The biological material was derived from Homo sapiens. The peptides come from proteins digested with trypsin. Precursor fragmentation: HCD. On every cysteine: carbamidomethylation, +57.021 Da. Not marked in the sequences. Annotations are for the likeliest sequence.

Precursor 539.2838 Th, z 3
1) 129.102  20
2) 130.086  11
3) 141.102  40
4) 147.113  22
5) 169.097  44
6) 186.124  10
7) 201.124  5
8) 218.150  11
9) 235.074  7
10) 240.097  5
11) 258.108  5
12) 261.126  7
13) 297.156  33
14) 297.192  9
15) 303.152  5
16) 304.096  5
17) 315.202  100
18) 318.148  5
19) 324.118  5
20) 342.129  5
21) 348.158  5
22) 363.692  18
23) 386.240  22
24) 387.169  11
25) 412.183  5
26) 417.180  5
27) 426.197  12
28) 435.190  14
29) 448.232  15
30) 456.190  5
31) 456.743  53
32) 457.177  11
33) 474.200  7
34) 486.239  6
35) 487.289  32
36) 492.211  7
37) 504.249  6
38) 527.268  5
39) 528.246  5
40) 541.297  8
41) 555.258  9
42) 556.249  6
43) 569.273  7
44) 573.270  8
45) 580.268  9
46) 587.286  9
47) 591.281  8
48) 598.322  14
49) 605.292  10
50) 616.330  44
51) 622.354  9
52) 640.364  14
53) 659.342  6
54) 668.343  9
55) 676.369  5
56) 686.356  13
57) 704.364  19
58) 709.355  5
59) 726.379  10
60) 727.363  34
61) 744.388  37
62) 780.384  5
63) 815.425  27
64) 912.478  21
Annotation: [(147.113, "y(1) +K"), (218.150, "y(2) +A"), (315.202, "y(3) +P"), (386.240, "y(4) +A"), (487.289, "y(5) +T"), (616.330, "y(6) +E"), (744.388, "y(7) +Q"), (815.425, "y(8) +A"), (912.478, "y(9) +P"), (456.743, "y(9)(2+)"), (201.124, "b(2) +LS"), (435.190, "b(4) +SM(+15.99)"), (605.292, "b(6) +LG"), (704.364, "b(7) +V"), (129.102, "y(1)-H2O"), (130.086, "y(1)-NH3"), (297.192, "y(3)-H2O"), (598.322, "y(6)-H2O"), (726.379, "y(7)-H2O"), (727.363, "y(7)-NH3"), (363.692, "y(7)-H2O(2+)"), (448.232, "y(9)-NH3(2+)"), (417.180, "b(4)-H2O"), (541.297, "b(6)-CH4SO"), (587.286, "b(6)-H2O"), (640.364, "b(7)-CH4SO"), (686.356, "b(7)-H2O"), (676.369, "a(7)"), (141.102, "internal PA-CO"), (169.097, "internal PA"), (235.074, "internal SM(+15.99)"), (240.097, "internal QE-H2O"), (258.108, "internal QE"), (261.126, "internal M(+15.99)L"), (297.156, "internal PAQ"), (318.148, "internal M(+15.99)LG"), (348.158, "internal SM(+15.99)L"), (426.197, "internal PAQE")]
ID: LSSM(+15.99)LGVPAQETAPAK
How sure: 0.99
Other possibilities: none
Formula: C69H118N18O24S
Precursor mass error: +0.5 ppm
Matched intensity: 81%
Residues whose order the peaks leave open: L1-S2, S3-M4, L5-G6